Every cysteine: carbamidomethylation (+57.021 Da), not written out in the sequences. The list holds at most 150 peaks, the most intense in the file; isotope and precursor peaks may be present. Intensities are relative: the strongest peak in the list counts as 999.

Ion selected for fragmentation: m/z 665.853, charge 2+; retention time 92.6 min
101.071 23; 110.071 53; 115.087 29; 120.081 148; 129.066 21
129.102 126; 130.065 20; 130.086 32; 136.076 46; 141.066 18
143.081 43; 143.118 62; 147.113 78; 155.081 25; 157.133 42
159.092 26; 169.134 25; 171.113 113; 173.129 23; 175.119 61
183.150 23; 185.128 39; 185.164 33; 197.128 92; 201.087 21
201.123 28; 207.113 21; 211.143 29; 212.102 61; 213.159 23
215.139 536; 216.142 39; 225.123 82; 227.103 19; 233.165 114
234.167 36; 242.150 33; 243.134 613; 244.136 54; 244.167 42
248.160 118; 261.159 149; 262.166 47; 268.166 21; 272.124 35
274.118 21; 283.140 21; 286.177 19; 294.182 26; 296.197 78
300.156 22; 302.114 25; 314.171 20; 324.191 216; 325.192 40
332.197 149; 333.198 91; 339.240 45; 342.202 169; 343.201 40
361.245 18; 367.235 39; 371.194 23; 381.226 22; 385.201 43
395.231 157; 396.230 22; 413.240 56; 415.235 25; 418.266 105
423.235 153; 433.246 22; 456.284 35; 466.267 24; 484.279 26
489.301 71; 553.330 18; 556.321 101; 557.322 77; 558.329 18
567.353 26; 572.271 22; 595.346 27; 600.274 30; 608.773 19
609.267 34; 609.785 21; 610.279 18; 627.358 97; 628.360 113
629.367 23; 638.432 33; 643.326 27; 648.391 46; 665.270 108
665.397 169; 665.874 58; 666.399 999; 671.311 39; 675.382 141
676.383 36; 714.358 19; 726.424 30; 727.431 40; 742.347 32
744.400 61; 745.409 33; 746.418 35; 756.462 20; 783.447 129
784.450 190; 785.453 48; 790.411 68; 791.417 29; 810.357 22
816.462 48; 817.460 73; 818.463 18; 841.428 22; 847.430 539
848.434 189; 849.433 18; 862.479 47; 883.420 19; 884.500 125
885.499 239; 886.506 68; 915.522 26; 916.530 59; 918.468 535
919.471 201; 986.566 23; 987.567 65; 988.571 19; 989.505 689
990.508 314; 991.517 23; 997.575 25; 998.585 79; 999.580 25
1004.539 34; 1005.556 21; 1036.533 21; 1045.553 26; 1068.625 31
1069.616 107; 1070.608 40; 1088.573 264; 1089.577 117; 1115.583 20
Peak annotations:
int. AG-28	101.071
int. AA-28	115.087
int. AG	129.066
y1-18	129.102
y1-17	130.086
int. AA	143.081
int. VA-28	143.118
y1	147.113
imm. W	159.092
int. VA	171.113
int. LV-28	185.164
int. LV	213.159
a2	215.139
a2 isotope	216.142
b2-18	225.123
int. VAA	242.150
b2	243.134
b2 isotope	244.136
y2	248.160
int. DW-28	274.118
int. DW	302.114
b3-18	324.191
b3-18 isotope	325.192
b3	342.202
y3	361.245
b4-18	395.231
b4-18 isotope	396.230
b4	413.240
y4	418.266
a5	456.284
b5-18	466.267
b5	484.279
y5	489.301
y6	675.382
y6 isotope	676.383
y7	790.411
y7 isotope	791.417
y8	847.430
y8 isotope	848.434
y8 2nd isotope	849.433
y9	918.468
y9 isotope	919.471
y10	989.505
y10 isotope	990.508
y10 2nd isotope	991.517
y11	1088.573
y11 isotope	1089.577
Proposed sequence: ELVAAGDWAGITK
Confidence: 0.99
Formula: C60H95N15O19 | Calculated mass: 1329.6929 Da | Explained intensity: 50% | Cleavages seen: 11 of 12 | Neutral mass: 1329.691 Da | Residues the ladder does not order: E1-L2
Another precursor seems to contribute: FLALTGVAPGQVR [z=2] - y1 175.119, b2 261.159, b3 332.197, y5 556.321, y6 627.358, y7 726.424, y8 783.447, y9 884.500, y10 997.575

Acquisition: Digestion enzyme: trypsin. The instrument in this experiment was Orbitrap Exploris 480; ions were fragmented by HCD.